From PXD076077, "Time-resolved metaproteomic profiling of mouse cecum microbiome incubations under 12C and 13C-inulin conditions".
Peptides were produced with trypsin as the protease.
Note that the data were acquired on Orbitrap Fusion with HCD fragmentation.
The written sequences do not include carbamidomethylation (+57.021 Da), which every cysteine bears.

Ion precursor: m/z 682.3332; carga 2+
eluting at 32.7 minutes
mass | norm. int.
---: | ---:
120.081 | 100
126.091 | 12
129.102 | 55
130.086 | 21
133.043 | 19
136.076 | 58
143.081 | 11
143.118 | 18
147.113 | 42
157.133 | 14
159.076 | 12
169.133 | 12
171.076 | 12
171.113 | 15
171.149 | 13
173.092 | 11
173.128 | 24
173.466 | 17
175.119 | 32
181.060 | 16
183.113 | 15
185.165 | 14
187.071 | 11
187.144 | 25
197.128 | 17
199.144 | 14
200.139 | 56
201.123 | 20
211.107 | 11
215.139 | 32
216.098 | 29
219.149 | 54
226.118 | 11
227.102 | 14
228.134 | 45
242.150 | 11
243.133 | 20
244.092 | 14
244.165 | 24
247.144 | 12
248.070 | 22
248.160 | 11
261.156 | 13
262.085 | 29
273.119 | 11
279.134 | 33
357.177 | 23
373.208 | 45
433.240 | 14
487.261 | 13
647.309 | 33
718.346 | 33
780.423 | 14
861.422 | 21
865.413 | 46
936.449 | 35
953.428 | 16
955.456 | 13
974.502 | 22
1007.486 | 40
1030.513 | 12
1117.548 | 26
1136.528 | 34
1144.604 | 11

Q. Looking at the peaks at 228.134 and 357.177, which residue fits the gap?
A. The step is 129.043; glutamate (E) has residue mass 129.043 and matches it.

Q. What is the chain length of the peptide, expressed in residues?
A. It has 13 residues.

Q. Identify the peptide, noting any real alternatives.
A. NLEAAFAGESQAR, probability 99%

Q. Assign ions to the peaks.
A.
ion	m/z
y1 +R	175.119
y6	647.309
y7 +A	718.346
y8 +F	865.413
y9 +A	936.449
y10 +A	1007.486
y11 +E	1136.528
b2 +NL	228.134
b3 +E	357.177
b2-NH3	211.107
a2	200.139
imm. F	120.081

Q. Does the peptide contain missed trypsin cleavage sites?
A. Missed sites: 0.

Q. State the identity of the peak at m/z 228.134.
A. At m/z 228.134: b2, corresponding to the first 2 residues (NL), charge 1+.